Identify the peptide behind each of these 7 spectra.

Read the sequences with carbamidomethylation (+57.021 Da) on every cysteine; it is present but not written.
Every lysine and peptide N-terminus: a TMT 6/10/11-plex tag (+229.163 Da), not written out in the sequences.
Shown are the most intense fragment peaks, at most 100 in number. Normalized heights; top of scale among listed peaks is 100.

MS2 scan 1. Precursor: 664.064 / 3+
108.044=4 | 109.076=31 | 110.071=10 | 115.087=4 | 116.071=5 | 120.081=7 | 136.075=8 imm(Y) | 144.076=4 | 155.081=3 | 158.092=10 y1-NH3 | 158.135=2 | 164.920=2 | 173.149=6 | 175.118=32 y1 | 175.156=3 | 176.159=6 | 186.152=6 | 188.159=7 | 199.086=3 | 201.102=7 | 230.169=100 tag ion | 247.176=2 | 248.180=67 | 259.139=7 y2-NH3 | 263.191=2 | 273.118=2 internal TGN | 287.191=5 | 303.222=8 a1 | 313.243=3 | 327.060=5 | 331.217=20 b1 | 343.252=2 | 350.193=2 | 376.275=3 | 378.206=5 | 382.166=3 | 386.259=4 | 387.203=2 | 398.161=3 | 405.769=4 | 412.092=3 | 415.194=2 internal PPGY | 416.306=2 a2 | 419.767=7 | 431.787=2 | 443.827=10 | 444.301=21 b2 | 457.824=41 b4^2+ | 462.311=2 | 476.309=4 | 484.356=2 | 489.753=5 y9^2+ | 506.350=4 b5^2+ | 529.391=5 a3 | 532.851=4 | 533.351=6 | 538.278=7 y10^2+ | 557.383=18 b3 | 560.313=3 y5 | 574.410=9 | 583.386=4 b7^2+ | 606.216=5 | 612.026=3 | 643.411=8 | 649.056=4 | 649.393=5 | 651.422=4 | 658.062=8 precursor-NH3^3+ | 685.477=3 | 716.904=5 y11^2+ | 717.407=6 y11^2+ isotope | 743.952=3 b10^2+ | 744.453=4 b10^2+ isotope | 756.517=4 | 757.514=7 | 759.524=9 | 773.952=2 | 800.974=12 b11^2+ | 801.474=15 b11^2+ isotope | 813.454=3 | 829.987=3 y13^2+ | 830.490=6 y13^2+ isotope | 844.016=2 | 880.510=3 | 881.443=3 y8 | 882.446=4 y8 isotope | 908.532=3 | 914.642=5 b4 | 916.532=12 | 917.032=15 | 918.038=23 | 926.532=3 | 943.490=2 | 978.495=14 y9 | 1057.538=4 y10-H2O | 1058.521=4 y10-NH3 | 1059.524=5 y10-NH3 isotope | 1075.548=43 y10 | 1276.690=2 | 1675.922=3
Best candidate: TLLKPPGYTGNLTR with an M+1 precursor - high, 99%
Chemical formula: C85[13C]8H155N21[15N]2O24
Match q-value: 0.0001

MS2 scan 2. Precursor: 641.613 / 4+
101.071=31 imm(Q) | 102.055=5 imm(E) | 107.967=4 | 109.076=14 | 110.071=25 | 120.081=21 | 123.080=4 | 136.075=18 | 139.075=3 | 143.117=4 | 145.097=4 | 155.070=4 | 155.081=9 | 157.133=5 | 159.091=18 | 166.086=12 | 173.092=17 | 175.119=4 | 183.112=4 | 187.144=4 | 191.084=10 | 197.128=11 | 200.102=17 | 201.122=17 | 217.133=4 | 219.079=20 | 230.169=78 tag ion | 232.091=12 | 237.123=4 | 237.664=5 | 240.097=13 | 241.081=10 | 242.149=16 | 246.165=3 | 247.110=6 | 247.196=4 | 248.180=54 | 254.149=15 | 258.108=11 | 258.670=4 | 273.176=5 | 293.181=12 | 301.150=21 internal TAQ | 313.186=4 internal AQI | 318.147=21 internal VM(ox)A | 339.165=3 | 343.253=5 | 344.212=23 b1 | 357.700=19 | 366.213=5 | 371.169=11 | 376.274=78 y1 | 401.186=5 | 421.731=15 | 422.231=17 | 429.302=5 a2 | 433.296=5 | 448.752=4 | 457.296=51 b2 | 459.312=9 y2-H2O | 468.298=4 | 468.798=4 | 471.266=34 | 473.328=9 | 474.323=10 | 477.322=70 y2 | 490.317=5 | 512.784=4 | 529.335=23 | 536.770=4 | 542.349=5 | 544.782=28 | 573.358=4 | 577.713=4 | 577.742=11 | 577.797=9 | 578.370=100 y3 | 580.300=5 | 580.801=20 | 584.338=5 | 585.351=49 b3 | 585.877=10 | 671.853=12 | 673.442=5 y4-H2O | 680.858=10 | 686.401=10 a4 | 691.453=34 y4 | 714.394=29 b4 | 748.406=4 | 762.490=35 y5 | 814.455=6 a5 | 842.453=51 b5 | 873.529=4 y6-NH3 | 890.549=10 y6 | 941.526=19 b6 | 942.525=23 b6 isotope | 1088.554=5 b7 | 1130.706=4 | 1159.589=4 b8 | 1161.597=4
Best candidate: NLQEQVM(ox)AVTAQIQALTTK with an M+2 precursor - high, 98%
Chemical formula: C105[13C]8H195N27[15N]2O35S
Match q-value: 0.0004

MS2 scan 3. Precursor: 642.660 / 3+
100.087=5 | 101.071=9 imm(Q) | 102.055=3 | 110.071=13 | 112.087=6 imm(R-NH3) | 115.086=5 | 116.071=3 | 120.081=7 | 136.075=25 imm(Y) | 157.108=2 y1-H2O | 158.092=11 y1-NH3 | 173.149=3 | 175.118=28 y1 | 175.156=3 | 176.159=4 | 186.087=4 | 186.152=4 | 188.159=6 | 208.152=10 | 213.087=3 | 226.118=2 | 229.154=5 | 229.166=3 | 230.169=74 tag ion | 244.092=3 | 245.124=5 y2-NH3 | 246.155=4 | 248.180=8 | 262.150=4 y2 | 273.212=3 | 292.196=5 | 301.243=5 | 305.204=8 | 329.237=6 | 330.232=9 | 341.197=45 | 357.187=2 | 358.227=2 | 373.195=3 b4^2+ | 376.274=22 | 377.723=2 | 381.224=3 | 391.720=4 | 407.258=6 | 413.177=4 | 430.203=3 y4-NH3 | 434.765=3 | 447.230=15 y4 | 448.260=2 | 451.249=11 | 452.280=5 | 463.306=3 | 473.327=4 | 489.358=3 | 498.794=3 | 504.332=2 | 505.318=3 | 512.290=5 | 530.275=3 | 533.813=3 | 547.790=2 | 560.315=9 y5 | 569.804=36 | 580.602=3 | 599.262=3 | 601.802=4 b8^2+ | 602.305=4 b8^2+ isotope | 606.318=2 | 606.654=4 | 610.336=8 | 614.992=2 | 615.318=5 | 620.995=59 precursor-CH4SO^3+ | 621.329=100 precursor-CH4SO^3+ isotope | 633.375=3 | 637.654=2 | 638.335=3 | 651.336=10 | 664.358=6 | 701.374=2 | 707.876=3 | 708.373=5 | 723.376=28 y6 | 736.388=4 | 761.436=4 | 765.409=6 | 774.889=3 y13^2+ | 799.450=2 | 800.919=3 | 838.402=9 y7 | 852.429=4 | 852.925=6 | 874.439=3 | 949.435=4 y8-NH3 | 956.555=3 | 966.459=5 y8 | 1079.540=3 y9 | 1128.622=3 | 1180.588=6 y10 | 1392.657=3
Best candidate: M(ox)RPDTLQDYIGQSR with an M+1 precursor - high, 99%
Chemical formula: C78[13C]4H134N23[15N]O27S
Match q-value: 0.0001

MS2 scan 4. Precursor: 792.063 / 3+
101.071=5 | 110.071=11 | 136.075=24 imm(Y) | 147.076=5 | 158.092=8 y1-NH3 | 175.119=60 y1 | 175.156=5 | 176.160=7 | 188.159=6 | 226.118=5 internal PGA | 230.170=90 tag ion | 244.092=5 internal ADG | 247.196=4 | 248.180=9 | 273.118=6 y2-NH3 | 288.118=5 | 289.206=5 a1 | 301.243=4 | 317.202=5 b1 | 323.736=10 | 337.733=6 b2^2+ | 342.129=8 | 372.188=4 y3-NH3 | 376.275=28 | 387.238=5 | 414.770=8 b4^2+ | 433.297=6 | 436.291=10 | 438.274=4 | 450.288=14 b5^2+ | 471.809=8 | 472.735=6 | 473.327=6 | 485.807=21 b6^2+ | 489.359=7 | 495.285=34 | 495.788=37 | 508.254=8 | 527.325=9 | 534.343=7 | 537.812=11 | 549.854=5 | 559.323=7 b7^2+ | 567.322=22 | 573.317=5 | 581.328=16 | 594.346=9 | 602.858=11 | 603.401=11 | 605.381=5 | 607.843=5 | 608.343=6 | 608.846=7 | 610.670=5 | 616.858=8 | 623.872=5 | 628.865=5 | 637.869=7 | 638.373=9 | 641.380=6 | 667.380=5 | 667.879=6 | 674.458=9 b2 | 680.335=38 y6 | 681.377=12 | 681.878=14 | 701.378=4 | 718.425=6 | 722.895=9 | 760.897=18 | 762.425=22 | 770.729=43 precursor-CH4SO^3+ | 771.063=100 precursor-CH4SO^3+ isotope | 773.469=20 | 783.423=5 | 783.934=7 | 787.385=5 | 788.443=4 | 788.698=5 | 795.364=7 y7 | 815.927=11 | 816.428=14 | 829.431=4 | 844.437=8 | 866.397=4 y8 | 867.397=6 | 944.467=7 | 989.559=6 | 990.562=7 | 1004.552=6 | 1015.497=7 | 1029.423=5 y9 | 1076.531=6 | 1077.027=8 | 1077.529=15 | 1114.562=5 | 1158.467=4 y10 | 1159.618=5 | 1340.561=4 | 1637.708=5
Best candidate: SKPGAAM(ox)VEM(diox)ADGYAVDR - fairly high, 90%
Chemical formula: C94[13C]8H166N24[15N]2O34S2
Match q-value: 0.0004

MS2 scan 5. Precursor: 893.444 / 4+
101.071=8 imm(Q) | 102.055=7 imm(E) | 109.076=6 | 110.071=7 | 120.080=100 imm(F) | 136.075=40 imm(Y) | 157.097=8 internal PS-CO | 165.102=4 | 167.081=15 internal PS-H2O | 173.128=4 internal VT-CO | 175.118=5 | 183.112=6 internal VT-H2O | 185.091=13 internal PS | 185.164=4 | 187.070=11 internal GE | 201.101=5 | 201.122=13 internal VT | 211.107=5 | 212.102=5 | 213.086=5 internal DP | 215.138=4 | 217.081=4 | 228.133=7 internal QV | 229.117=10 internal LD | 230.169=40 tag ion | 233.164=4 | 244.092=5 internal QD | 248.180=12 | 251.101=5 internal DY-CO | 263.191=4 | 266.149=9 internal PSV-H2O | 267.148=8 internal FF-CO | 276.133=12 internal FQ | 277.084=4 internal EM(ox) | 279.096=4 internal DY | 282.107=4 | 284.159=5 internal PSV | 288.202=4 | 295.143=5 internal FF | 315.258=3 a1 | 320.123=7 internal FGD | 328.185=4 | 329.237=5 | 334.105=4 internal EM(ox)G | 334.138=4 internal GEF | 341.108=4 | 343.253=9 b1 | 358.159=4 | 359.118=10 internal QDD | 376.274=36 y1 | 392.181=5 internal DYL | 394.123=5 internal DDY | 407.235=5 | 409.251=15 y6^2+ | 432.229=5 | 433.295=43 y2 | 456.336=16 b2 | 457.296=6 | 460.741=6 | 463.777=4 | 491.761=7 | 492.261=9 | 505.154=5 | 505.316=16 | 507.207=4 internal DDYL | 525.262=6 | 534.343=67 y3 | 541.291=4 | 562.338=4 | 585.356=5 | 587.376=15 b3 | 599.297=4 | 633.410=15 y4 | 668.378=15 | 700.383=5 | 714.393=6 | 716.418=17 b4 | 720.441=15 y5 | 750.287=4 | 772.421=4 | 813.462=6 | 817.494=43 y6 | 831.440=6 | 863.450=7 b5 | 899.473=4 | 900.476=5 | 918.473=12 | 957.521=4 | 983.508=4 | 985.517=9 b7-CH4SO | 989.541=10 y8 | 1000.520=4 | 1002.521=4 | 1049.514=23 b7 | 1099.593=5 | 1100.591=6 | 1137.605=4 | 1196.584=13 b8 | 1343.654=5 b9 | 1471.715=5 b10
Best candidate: ILMEM(ox)GEFFQVQDDYLDLFGDPSVTGK with an M+2 precursor - fairly high, 95%
Chemical formula: C156[13C]8H248N32[15N]2O50S2
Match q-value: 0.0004

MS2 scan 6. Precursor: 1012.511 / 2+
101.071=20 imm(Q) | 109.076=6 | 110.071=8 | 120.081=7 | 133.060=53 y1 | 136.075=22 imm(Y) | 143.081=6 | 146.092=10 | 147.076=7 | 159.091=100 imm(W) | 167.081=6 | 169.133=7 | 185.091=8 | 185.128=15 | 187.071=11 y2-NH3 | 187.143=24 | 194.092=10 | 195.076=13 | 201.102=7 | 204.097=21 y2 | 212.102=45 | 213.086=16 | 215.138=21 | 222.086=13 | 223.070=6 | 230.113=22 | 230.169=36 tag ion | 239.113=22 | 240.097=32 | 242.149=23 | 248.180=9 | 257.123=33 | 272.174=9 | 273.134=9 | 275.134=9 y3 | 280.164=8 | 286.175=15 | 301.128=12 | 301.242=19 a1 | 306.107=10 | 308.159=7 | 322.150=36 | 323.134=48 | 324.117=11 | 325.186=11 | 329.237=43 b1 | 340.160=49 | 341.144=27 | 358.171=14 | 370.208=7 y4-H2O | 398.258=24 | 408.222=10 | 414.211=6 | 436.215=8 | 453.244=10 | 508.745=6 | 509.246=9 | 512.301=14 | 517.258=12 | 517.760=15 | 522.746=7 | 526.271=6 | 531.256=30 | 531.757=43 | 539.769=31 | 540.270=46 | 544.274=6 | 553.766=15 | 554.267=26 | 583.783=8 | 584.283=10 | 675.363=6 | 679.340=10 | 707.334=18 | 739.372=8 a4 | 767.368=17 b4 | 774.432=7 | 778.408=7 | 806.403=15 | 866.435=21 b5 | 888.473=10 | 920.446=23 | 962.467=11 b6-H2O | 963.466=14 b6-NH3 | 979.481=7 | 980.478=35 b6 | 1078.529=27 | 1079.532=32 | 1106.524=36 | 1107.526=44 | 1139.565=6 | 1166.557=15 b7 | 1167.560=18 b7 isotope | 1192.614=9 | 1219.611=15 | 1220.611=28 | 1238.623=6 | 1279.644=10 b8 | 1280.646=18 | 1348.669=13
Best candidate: VCN(deam)YVNWIQQTIAAN - fairly high, 95%
Chemical formula: C87[13C]4H139N22[15N]O27S
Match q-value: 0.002

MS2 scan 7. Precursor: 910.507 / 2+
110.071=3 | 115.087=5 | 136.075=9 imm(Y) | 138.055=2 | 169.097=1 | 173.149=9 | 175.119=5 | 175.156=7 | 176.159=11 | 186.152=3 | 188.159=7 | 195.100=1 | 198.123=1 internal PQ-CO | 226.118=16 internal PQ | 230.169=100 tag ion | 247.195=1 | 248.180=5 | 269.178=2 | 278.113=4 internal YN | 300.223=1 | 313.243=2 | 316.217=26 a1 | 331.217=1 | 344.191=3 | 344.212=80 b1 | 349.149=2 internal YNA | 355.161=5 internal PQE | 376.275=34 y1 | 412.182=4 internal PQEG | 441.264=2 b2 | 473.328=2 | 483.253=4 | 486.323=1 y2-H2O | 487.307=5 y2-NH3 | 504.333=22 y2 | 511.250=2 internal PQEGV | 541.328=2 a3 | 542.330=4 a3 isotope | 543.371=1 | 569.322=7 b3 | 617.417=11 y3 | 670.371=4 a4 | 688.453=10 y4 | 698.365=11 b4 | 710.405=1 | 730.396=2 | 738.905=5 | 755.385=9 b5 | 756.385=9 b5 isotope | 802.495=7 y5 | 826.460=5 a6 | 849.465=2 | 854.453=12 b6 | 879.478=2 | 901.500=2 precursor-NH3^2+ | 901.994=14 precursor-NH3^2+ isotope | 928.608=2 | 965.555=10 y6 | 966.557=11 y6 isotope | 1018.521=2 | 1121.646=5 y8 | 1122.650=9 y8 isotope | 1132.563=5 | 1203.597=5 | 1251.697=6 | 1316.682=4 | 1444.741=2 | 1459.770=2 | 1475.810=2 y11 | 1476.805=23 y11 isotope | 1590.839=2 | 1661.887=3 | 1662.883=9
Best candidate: NPQEGVYNALQK with an M+1 precursor - fairly high, 90%; alternatively NPQEGVYN(deam)ALQK - very low, 5%
Either deamidation, or the instrument picked a heavier isotope.
Chemical formula: C75[13C]8H133N19[15N]2O24
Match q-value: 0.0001

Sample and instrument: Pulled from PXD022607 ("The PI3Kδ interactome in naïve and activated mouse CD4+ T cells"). Origin (species): Mus musculus. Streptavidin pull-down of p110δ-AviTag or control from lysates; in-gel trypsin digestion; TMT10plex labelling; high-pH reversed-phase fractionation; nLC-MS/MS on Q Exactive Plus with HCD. Sample conditions: material: CD4+ T cell blasts; extract: streptavidin affinity purification; mixed: p110δ-AviTag vs control pull-down, unstimulated vs TCR-stimulated. The sample was digested using trypsin. The fragmentation method was HCD, and the measurements were made on Q Exactive Plus.